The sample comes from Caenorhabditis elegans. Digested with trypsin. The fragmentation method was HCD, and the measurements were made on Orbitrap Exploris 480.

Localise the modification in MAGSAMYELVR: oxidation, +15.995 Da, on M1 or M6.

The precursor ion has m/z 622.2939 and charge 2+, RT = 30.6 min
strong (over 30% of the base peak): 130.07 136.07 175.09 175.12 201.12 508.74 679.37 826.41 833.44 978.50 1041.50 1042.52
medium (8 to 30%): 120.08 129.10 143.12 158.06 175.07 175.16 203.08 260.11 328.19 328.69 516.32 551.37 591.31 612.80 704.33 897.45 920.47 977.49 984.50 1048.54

Answer: M6 (MAGSAM(+15.99)YELVR). On the basis of y6 at 826.41, y7 at 897.45 and y9 at 1041.50, the site that fits is M6, not M1.

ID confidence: very high, 99%
Peaks accounted for: immonium Y 136.07, a2 175.09, y1 175.12, b2 203.08, b3 260.11, y4 516.32, y5 679.37, y6 826.41, y7-CH4SO 833.44, y7 897.45, y8-CH4SO 920.47, y9 1041.50, y10-CH4SO 1048.54